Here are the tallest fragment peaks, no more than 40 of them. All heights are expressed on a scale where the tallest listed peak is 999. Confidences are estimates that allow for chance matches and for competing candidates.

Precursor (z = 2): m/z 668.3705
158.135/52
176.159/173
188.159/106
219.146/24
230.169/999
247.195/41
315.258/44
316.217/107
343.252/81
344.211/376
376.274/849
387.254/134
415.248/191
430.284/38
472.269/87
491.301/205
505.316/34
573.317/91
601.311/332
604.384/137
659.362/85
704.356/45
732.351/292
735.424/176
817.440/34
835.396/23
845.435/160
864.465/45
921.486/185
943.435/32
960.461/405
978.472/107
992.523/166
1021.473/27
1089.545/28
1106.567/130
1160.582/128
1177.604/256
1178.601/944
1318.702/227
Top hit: (tmt)-NAGEMIDK(tmt) (99%)
Mods: a TMT 6/10/11-plex tag on the N-terminus and a TMT 6/10/11-plex tag on K8 | Chemical formula: C51[13C]8H100N12[15N]2O18S | Calculated monoisotopic mass: 1334.7270 Da | Precursor error: -0.4 ppm | Bond coverage: 7 of 7 | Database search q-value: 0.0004 | Protein: ATP synthase subunit gamma (NEMVEDRAFT_v1g239595, A7RNI6) | Position in protein: 261-268 | Order not shown by the fragments: none
Peaks accounted for: tag ion at 230.169, y1 at 376.274, b7 at 960.461, b1 at 344.211, b4 at 601.311, b5 at 732.351, y2 at 491.301, b2 at 415.248, y6 at 921.486, y4 at 735.424, y7 at 992.523, b6 at 845.435, y3 at 604.384, a2 at 387.254, a1 at 316.217, a4 at 573.317, b3 at 472.269, prec-H2O^2 at 659.362, y5 at 864.465, a5 at 704.356, a6 at 817.440, b7-NH3 at 943.435

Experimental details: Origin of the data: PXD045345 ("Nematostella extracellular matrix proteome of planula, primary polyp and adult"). The biological source of the sample is Nematostella vectensis. Sample conditions: material: decellularized mesoglea (extracellular matrix). The enzyme used for digestion was trypsin. The instrument was Q Exactive.